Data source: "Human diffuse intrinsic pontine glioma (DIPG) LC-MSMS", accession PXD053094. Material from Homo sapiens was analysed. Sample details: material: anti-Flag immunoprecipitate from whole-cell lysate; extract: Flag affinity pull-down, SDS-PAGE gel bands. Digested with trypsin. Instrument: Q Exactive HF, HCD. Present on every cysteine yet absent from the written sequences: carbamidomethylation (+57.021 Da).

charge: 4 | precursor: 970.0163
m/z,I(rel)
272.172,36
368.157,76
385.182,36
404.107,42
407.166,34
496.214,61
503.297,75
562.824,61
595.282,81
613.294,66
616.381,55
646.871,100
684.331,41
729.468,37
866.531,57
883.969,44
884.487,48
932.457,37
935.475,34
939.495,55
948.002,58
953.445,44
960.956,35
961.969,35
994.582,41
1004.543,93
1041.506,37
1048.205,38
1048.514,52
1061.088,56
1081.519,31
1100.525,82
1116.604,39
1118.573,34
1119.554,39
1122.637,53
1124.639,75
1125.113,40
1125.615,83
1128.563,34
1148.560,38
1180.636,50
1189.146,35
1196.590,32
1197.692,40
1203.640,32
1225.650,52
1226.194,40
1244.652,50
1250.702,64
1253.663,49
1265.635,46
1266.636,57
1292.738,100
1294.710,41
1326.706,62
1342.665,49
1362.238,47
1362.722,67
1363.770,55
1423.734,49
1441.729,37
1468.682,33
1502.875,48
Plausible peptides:
  EQQQVATQQLAFQQQLLQM(ox)QQLQQQHLLSLQR [0.99]
PTMs: oxidation on M19; Calculated monoisotopic mass: 3876.0065 Da; Mass error: +7.6 ppm; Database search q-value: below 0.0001; Protein match: Forkhead box protein P1 (FOXP1, Q9H334); Residues: 170-201; Order taken from the database: E1-V5, T7-Q9, F12-Q13, M19-Q21, S29-R32
Ion assignments: 503.297 = y4, 616.381 = y5, 729.468 = y6, 866.531 = y7, 994.582 = y8, 1122.637 = y9, 1250.702 = y10, 1363.770 = y11, 883.969 = y14++, 948.002 = y15++, 1004.543 = y16++, 1061.088 = y17++, 1125.113 = y18++, 1189.146 = y19++, 1326.706 = y21++, 1362.238 = y22++, 613.294 = b5, 684.331 = b6, 1041.506 = b9, 939.495 = y15-NH3++, 1116.604 = y18-NH3++, 1180.636 = y19-NH3++, 1244.652 = y20-NH3++, 1294.710 = y21-CH4SO++, 368.157 = b3-H2O, 496.214 = b4-H2O, 595.282 = b5-H2O, 385.182 = int QQQ, 1125.615 = y18++ isotope